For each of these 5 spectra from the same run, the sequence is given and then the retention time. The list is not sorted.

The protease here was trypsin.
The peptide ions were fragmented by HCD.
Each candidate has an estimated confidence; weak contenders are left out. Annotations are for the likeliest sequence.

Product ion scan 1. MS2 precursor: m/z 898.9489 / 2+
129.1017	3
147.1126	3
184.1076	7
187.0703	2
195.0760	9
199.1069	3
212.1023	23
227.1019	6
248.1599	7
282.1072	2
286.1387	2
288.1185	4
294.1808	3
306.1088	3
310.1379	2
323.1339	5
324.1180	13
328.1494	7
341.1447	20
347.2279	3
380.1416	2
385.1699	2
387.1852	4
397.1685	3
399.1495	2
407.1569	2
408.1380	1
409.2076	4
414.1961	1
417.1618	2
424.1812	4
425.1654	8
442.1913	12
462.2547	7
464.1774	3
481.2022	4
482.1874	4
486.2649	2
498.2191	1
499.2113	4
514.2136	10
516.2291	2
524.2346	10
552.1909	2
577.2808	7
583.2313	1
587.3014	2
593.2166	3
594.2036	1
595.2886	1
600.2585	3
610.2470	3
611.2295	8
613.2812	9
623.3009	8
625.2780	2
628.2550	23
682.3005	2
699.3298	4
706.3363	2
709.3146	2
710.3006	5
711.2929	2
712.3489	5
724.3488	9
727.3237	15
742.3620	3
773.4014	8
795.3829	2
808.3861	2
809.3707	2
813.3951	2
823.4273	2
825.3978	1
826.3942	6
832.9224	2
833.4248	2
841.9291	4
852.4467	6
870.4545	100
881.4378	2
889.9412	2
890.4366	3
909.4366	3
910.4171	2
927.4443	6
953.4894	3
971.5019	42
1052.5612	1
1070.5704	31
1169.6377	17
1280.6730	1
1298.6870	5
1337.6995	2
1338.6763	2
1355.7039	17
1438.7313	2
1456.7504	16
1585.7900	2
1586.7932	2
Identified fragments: 147.1126 y1 | 248.1599 y2 | 347.2279 y3 | 462.2547 y4 | 577.2808 y5 | 773.4014 y7 | 870.4545 y8 | 971.5019 y9 | 1070.5704 y10 | 1169.6377 y11 | 1298.6870 y12 | 1355.7039 y13 | 1456.7504 y14 | 1585.7900 y15 | 841.9291 y16²⁺ | 212.1023 b2 | 341.1447 b3 | 442.1913 b4 | 499.2113 b5 | 628.2550 b6 | 727.3237 b7 | 826.3942 b8 | 927.4443 b9 | 129.1017 y1-H2O | 852.4467 y8-H2O | 953.4894 y9-H2O | 1052.5612 y10-H2O | 1280.6730 y12-H2O | 1337.6995 y13-H2O | 1338.6763 y13-NH3 | 1438.7313 y14-H2O | 832.9224 y16-H2O²⁺ | 195.0760 b2-NH3 | 323.1339 b3-H2O | 324.1180 b3-NH3 | 424.1812 b4-H2O | 425.1654 b4-NH3 | 481.2022 b5-H2O | 482.1874 b5-NH3 | 610.2470 b6-H2O | 611.2295 b6-NH3 | 709.3146 b7-H2O | 710.3006 b7-NH3 | 808.3861 b8-H2O | 809.3707 b8-NH3 | 909.4366 b9-H2O | 910.4171 b9-NH3 | 184.1076 a2 | 414.1961 a4 | 600.2585 a6 | 699.3298 a7 | 889.9412 precursor-H2O²⁺ | 890.4366 precursor-NH3²⁺ | 187.0703 int. GE | 199.1069 int. TP | 227.1019 int. PE | 286.1387 int. GEV | 288.1185 int. ETG | 294.1808 int. PPV | 310.1379 int. PET-H2O | 328.1494 int. PET | 385.1699 int. PETG | 387.1852 int. TGEV | 409.2076 int. PPVD | 417.1618 int. ETGE | 514.2136 int. PETGE | 524.2346 int. PPVDD | 613.2812 int. PETGEV | 623.3009 int. PPVDDV | 833.4248 y16-H2O²⁺ 13C | 1586.7932 y15 13C
Candidate sequences:
1. NPETGEVVTPPVDDVTK, firm, 99%
RT: 44.8 min

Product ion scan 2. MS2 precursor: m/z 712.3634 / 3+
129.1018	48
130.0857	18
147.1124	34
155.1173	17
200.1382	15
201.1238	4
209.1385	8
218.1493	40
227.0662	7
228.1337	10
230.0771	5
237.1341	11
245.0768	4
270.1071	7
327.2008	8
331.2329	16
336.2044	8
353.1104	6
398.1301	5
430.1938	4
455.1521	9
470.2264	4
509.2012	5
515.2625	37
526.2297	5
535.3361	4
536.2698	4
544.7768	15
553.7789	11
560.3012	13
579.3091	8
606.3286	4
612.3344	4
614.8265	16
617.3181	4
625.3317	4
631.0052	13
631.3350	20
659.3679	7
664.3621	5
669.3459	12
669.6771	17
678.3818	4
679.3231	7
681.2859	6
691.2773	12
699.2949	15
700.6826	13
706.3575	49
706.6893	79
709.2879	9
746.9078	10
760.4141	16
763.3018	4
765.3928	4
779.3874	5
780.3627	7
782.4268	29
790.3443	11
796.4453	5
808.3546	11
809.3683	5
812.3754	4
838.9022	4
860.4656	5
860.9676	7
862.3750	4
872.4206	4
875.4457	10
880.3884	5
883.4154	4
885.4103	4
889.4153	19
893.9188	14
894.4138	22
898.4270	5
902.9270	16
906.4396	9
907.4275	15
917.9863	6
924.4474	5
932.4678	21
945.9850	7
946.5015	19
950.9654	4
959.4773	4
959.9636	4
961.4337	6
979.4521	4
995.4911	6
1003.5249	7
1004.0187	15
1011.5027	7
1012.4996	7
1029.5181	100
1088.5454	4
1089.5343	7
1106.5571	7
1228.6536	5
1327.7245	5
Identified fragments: 218.1493 y2 | 631.3350 y6 | 1228.6536 y12 | 614.8265 y12²⁺ | 1327.7245 y13 | 664.3621 y13²⁺ | 782.4268 y15²⁺ | 860.4656 y17²⁺ | 631.0052 y19³⁺ | 669.3459 y20³⁺ | 245.0768 b2 | 709.2879 b7 | 808.3546 b8 | 907.4275 b9 | 959.4773 b19²⁺ | 200.1382 y2-H2O | 201.1238 y2-NH3 | 227.0662 b2-H2O | 398.1301 b4-H2O | 455.1521 b5-H2O | 691.2773 b7-H2O | 790.3443 b8-H2O | 889.4153 b9-H2O | 950.9654 b19-NH3²⁺ | 780.3627 a8 | 706.3575 precursor-H2O³⁺ | 706.6893 precursor-NH3³⁺ | 270.1071 int. PGD | 336.2044 int. VHV | 430.1938 int. DTVN | 470.2264 int. PGDTV | 669.6771 y20³⁺ 13C | 860.9676 y17²⁺ 13C
Candidate sequences:
1. EDGNGVHVVKPGDTVNDIAKA, good, 95%
RT: 39.4 min

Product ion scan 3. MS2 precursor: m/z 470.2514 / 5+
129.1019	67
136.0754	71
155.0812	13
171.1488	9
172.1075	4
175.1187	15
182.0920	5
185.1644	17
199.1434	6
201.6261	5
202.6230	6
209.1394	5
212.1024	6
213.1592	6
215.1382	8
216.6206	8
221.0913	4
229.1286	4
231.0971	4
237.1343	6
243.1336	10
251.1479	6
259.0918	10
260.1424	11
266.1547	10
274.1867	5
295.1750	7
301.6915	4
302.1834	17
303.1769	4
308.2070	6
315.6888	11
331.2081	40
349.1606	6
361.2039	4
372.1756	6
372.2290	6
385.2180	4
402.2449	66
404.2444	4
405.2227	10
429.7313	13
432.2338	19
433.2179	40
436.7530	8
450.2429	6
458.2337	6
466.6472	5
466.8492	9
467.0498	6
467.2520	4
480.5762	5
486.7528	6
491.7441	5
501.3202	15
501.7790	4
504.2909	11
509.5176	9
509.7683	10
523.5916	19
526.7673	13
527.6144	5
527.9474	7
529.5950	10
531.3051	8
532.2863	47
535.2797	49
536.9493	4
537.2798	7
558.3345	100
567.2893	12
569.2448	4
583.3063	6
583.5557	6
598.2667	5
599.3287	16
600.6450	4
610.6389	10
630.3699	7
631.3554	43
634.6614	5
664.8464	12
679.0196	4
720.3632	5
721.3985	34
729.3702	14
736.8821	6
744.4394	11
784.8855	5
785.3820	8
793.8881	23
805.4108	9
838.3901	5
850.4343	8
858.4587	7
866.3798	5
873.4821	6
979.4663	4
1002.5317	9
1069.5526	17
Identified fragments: 175.1187 y1 | 274.1867 y2 | 331.2081 y3 | 402.2449 y4 | 201.6261 y4²⁺ | 558.3345 y6 | 721.3985 y7 | 361.2039 y7²⁺ | 858.4587 y8 | 429.7313 y8²⁺ | 486.7528 y9²⁺ | 1069.5526 y10 | 535.2797 y10²⁺ | 599.3287 y11²⁺ | 664.8464 y12²⁺ | 729.3702 y13²⁺ | 793.8881 y14²⁺ | 529.5950 y14³⁺ | 850.4343 y15²⁺ | 567.2893 y15³⁺ | 679.0196 y18³⁺ | 450.2429 b4 | 385.2180 y4-NH3 | 526.7673 y10-NH3²⁺ | 720.3632 y13-H2O²⁺ | 784.8855 y14-H2O²⁺ | 785.3820 y14-NH3²⁺ | 182.0920 b2-H2O | 295.1750 b3-H2O | 432.2338 b4-H2O | 433.2179 b4-NH3 | 216.6206 b4-H2O²⁺ | 531.3051 b5-H2O | 532.2863 b5-NH3 | 266.1547 b5-H2O²⁺ | 630.3699 b6-H2O | 631.3554 b6-NH3 | 315.6888 b6-H2O²⁺ | 744.4394 b7-NH3 | 372.2290 b7-H2O²⁺ | 873.4821 b8-NH3 | 436.7530 b8-H2O²⁺ | 1002.5317 b9-NH3 | 736.8821 b13-NH3²⁺ | 805.4108 b14-NH3²⁺ | 172.1075 a2 | 466.6472 precursor-H2O⁵⁺ | 466.8492 precursor-NH3⁵⁺ | 171.1488 int. VV-CO | 185.1644 int. VI-CO | 199.1434 int. VV | 209.1394 int. HV-CO | 212.1024 int. PN | 213.1592 int. VI | 215.1382 int. IE-CO | 221.0913 int. YG | 231.0971 int. EE-CO | 237.1343 int. HV | 243.1336 int. IE | 251.1479 int. IH | 259.0918 int. EE | 260.1424 int. MK | 349.1606 int. PNH | 372.1756 int. IEE | 569.2448 int. PNHYG | 136.0754 Imm-Y | 467.0498 precursor-NH3⁵⁺ 13C | 467.2520 precursor-NH3⁵⁺ 13C2
Candidate sequences:
1. QAIHVVIEEMKPNHYGVAGVR, firm, 99%
RT: 49.1 min

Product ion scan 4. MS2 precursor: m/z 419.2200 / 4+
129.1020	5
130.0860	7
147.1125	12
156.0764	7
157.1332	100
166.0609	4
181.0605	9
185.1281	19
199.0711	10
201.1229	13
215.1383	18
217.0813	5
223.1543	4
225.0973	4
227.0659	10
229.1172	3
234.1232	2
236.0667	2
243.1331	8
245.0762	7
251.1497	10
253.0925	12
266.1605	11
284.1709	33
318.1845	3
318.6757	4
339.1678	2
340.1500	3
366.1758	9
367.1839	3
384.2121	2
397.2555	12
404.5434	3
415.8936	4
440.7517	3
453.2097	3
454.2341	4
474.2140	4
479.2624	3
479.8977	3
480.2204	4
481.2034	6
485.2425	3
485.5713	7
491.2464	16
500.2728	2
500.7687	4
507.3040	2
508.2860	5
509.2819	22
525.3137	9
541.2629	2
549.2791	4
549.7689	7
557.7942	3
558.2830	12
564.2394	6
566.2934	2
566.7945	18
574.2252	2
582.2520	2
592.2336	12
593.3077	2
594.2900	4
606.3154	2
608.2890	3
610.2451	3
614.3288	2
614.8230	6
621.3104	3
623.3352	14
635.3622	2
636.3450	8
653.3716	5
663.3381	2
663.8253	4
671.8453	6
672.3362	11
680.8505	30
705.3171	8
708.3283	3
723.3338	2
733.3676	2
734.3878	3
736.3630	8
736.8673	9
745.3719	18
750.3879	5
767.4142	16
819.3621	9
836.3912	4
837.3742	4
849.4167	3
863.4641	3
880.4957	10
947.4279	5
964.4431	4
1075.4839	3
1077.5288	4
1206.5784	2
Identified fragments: 147.1125 y1 | 284.1709 y2 | 397.2555 y3 | 525.3137 y4 | 653.3716 y5 | 767.4142 y6 | 384.2121 y6²⁺ | 880.4957 y7 | 440.7517 y7²⁺ | 509.2819 y8²⁺ | 566.7945 y9²⁺ | 623.3352 y10²⁺ | 415.8936 y10³⁺ | 680.8505 y11²⁺ | 745.3719 y12²⁺ | 185.1281 b2 | 129.1020 y1-H2O | 130.0860 y1-NH3 | 266.1605 y2-H2O | 507.3040 y4-H2O | 508.2860 y4-NH3 | 636.3450 y5-NH3 | 318.6757 y5-NH3²⁺ | 750.3879 y6-NH3 | 863.4641 y7-NH3 | 500.7687 y8-NH3²⁺ | 557.7942 y9-H2O²⁺ | 558.2830 y9-NH3²⁺ | 614.3288 y10-H2O²⁺ | 614.8230 y10-NH3²⁺ | 671.8453 y11-H2O²⁺ | 672.3362 y11-NH3²⁺ | 736.3630 y12-H2O²⁺ | 157.1332 a2 | 201.1229 int. DL-CO | 215.1383 int. LE-CO | 217.0813 int. ED-CO | 223.1543 int. HL-CO | 225.0973 int. DH-CO | 227.0659 int. ED-H2O | 229.1172 int. DL | 243.1331 int. LE | 245.0762 int. ED | 251.1497 int. HL | 253.0925 int. DH | 366.1758 int. LDH | 479.2624 int. LDHL | 480.2204 int. DHLN | 481.2034 int. DLDH | 736.8673 y12-H2O²⁺ 13C
Candidate sequences:
1. ALEDLDHLNQQIHK, firm, 99%
RT: 43.9 min

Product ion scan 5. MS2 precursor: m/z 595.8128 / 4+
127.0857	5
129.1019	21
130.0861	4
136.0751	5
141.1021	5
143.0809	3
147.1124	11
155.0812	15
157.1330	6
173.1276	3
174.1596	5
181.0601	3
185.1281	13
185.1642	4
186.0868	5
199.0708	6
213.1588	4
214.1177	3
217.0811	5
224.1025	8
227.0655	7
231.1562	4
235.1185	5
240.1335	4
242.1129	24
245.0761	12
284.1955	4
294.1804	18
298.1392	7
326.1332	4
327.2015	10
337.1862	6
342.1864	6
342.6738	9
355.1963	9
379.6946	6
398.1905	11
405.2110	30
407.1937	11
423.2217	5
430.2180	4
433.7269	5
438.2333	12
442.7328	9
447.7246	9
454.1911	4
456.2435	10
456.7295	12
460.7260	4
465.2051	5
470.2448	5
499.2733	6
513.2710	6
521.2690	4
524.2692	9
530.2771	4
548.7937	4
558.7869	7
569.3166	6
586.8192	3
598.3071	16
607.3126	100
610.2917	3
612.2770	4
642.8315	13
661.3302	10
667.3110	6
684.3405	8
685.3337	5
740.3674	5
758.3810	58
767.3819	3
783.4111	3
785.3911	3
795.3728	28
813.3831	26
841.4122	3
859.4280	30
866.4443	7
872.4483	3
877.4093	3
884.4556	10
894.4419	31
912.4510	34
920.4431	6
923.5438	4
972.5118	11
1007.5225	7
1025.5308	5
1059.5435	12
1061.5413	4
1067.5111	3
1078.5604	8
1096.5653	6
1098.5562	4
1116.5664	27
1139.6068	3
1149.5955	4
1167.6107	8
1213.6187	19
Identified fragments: 147.1124 y1 | 294.1804 y2 | 423.2217 y3 | 524.2692 y4 | 661.3302 y5 | 758.3810 y6 | 379.6946 y6²⁺ | 859.4280 y7 | 430.2180 y7²⁺ | 972.5118 y8 | 1059.5435 y9 | 530.2771 y9²⁺ | 1116.5664 y10 | 558.7869 y10²⁺ | 1213.6187 y11 | 607.3126 y11²⁺ | 405.2110 y11³⁺ | 642.8315 y12²⁺ | 245.0761 b2 | 813.3831 b7 | 407.1937 b7²⁺ | 912.4510 b8 | 456.7295 b8²⁺ | 1025.5308 b9 | 513.2710 b9²⁺ | 1096.5653 b10 | 548.7937 b10²⁺ | 1167.6107 b11 | 129.1019 y1-H2O | 130.0861 y1-NH3 | 740.3674 y6-H2O | 841.4122 y7-H2O | 521.2690 y9-H2O²⁺ | 1098.5562 y10-H2O | 598.3071 y11-H2O²⁺ | 227.0655 b2-H2O | 326.1332 b3-H2O | 454.1911 b4-H2O | 610.2917 b5-H2O | 667.3110 b6-H2O | 795.3728 b7-H2O | 398.1905 b7-H2O²⁺ | 894.4419 b8-H2O | 447.7246 b8-H2O²⁺ | 1007.5225 b9-H2O | 1078.5604 b10-H2O | 1149.5955 b11-H2O | 217.0811 a2 | 785.3911 a7 | 884.4556 a8 | 1139.6068 a11 | 127.0857 int. PG-CO | 143.0809 int. AA | 155.0812 int. PG | 157.1330 int. LA-CO | 185.1281 int. LA | 185.1642 int. VL-CO | 186.0868 int. GQ | 213.1588 int. VL | 224.1025 int. PGS-H2O | 235.1185 int. PH | 240.1335 int. AAP | 242.1129 int. PGS | 284.1955 int. VLA | 342.1864 int. QRG | 355.1963 int. PGSI | 456.2435 int. PGSIT | 465.2051 int. PHTE | 470.2448 int. QRGQ | 612.2770 int. PHTEF
Candidate sequences:
1. EDVQRGQVLAAPGSITPHTEFK, firm, 99%
RT: 46.7 min